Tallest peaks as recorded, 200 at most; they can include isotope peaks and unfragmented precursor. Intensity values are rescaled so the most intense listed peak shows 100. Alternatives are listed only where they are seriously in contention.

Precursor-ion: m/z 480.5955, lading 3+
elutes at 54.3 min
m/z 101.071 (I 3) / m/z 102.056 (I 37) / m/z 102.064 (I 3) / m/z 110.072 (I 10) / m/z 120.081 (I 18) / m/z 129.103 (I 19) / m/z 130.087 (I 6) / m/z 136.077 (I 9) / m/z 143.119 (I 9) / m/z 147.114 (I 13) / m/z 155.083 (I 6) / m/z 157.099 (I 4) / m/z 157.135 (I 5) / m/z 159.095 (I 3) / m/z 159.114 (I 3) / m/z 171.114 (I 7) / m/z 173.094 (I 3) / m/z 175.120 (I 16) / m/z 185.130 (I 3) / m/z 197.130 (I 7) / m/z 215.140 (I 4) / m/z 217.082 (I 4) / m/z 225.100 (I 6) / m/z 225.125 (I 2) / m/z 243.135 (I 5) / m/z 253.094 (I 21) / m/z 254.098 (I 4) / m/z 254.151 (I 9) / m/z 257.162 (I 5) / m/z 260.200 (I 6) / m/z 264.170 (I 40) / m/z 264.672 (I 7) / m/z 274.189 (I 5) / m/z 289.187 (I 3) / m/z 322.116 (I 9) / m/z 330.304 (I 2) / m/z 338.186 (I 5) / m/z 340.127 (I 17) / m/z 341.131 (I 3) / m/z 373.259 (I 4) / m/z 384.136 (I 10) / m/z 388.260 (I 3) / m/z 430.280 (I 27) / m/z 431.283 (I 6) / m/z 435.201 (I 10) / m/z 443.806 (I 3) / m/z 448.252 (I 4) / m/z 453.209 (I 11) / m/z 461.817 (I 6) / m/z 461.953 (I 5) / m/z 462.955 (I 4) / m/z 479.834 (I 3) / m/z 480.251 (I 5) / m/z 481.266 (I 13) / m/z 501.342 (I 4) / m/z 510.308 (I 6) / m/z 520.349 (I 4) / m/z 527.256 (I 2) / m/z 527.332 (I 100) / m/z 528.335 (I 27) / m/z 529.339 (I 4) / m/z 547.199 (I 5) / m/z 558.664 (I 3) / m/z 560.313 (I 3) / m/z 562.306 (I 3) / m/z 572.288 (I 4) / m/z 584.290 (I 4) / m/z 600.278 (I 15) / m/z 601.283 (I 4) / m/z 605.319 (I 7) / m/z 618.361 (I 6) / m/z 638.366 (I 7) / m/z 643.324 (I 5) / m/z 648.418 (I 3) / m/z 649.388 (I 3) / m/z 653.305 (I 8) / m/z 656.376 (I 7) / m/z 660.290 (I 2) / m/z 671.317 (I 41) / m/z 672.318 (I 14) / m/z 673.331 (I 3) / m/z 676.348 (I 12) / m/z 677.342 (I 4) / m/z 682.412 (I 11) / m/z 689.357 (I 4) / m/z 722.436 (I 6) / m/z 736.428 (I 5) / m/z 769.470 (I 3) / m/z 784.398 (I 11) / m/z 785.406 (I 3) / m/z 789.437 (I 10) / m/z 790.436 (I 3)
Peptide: DHSIFALEPGVVR
Confidence in the match: very strong, 99%
Calculated mass: 1438.7569 Da | Error: +5.4 ppm | Bonds covered: 11 of 12 | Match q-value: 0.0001 | Species: Saccharomyces cerevisiae | Observed mass: 1438.765 Da
Matched peaks:
* 527.33 = y5
* 671.32 = b6
* 264.17 = y5 2+
* 102.06 = imm. E
* 430.28 = y4
* 528.34 = y5 13C
* 253.09 = b2
* 129.10 = internal GV-CO
* 120.08 = imm. F
* 340.13 = b3
* 175.12 = y1
* 600.28 = b5
* 672.32 = b6 13C
* 453.21 = b4
* 784.40 = b7
* 435.20 = b4-H2O
* 110.07 = imm. H
* 254.15 = internal PGV
* 322.12 = b3-H2O
* 653.31 = b6-H2O
* 264.67 = y5 2+ 13C
* 638.37 = y6-H2O
* 656.38 = y6
* 155.08 = internal PG
* 225.10 = a2
* 510.31 = y5-NH3
* 431.28 = y4 13C
* 643.32 = a6
* 338.19 = internal HSI
* 243.14 = internal LE
* 257.16 = y2-NH3
* 274.19 = y2
* 157.14 = internal AL-CO
* 601.28 = b5 13C
* 157.10 = internal GV
* 373.26 = y3
* 529.34 = y5 13C2
* 572.29 = a5
* 254.10 = b2 13C
* 215.14 = internal LE-CO
* 341.13 = b3 13C
* 185.13 = internal AL
* 785.41 = b7 13C
* 225.13 = internal LE-H2O

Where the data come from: The sample derives from Saccharomyces cerevisiae. The sample: material: mitochondria; genotype: wild type; method: Orbitrap Exploris 480, DDA positive mode. Digestion: trypsin. Which fragmentation method? HCD.